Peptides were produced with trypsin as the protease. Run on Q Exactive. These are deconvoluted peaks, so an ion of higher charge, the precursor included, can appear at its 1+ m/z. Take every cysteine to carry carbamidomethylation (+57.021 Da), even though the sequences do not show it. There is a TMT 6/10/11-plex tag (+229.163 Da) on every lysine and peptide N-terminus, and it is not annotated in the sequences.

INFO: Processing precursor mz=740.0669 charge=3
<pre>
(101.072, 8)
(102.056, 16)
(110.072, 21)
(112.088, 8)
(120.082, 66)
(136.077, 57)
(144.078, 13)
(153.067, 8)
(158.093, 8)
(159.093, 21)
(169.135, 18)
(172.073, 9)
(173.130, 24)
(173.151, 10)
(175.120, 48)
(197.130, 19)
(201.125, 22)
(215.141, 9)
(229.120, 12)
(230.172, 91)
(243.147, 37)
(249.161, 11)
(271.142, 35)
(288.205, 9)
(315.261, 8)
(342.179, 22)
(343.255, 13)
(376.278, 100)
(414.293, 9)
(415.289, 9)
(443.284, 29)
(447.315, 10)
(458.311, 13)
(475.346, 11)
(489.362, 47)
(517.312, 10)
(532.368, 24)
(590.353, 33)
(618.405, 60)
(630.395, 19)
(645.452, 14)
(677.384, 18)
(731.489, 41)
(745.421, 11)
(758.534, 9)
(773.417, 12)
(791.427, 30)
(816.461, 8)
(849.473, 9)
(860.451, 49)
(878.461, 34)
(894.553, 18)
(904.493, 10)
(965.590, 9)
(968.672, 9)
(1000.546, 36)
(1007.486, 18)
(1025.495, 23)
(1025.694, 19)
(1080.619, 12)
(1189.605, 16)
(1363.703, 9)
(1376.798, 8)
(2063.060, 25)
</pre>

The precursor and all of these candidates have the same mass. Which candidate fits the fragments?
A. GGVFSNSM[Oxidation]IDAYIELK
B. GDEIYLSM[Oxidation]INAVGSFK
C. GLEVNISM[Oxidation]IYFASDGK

A, i.e. GGVFSNSM[Oxidation]IDAYIELK. Count of matched b and y ions: 13 for A, 1 for B and 2 for C.

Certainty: confident, 99%
Peaks accounted for:
102.056 → imm. E
120.082 → imm. F
136.077 → imm. Y
201.125 → internal ID-CO
229.120 → internal ID
230.172 → tag ion
376.278 → y1
415.289 → a3
443.284 → b3
489.362 → y2
590.353 → b4
618.405 → y3
677.384 → b5
731.489 → y4
773.417 → b6-H2O
791.427 → b6
860.451 → b7-H2O
878.461 → b7
894.553 → y5
965.590 → y6
1007.486 → b8-H2O
1025.495 → b8
1080.619 → y7
1189.605 → b10-CH4SO